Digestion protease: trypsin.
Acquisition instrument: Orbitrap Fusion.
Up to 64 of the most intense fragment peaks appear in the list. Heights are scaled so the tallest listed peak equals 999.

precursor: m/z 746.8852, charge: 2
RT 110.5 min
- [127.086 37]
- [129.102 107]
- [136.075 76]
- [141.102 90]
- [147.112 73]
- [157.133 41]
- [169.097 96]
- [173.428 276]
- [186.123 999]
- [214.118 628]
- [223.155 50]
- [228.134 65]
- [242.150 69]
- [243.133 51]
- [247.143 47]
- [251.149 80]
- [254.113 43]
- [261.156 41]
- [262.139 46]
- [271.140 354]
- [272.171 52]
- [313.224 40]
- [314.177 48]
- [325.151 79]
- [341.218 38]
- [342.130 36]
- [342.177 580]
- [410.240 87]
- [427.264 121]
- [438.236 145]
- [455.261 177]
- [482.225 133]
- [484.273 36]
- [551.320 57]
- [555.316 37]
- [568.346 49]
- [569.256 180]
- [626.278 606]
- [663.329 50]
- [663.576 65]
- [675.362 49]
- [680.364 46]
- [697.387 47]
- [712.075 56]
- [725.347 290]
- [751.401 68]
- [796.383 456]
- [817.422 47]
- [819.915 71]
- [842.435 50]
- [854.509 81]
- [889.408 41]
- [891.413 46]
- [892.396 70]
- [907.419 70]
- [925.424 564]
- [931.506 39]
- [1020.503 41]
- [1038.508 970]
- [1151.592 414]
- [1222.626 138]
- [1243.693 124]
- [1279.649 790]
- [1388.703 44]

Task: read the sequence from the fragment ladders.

The precursor sits at m/z 746.8852 with charge 2+, so the neutral mass is 1491.756 Da.

y-ion ladder, read starting at the C-terminus, from H2O plus a proton (19.018):
y1 147.112: +128.094 = K
y2 262.139: +115.027 = D
y4 482.225: +220.086 = possibly G + Y (order not shown)
y5 569.256: +87.031 = S
y6 626.278: +57.022 = G
y7 725.347: +99.069 = V
y8 796.383: +71.036 = A
y9 925.424: +129.041 = E
y10 1038.508: +113.084 = L/I
y11 1151.592: +113.084 = L/I
y12 1222.626: +71.034 = A
y13 1279.649: +57.023 = G
From the last y ion to the intact peptide (MH+): 213.11 = possibly G + R, or N + V (order not shown)

The b ions, taken from the N-terminus, build up from a proton (1.007):
b2 214.118: +213.111 = possibly G + R, or N + V (order not shown)
b3 271.140: +57.022 = G
b4 342.177: +71.037 = A
b5 455.261: +113.084 = L/I
b6 568.346: +113.085 = L/I
b7 697.387: +129.041 = E

These singly charged ions give only part of the sequence: {213.111}GALLEAVGS{220.086}DK. Each L may be isoleucine.

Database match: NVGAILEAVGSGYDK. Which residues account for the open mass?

NV accounts for the 213.111 gap (calc. 213.111).
GY accounts for the 220.086 gap (calc. 220.085).
Peptide mass: 1491.757 Da (calculated).

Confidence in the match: very strong
Assignments: y1-H2O+ (129.102) | immonium Y (136.075) | y1+ (147.112) | a2+ (186.123) | b2+ (214.118) | VGA internal (228.134) | GAI internal (242.150) | LE internal (243.133) | b3-NH3+ (254.113) | y2+ (262.139) | b3+ (271.140) | b4-NH3+ (325.151) | VGAI internal (341.218) | b4+ (342.177) | a5+ (427.264) | b5-NH3+ (438.236) | b5+ (455.261) | y4+ (482.225) | b6-NH3+ (551.320) | b6+ (568.346) | y5+ (569.256) | y6+ (626.278) | b7-NH3+ (680.364) | b7+ (697.387) | y7+ (725.347) | b8-NH3+ (751.401) | y8+ (796.383) | y9-H2O+ (907.419) | y9+ (925.424) | y10-H2O+ (1020.503) | y10+ (1038.508) | y11+ (1151.592) | y12+ (1222.626) | y13+ (1279.649)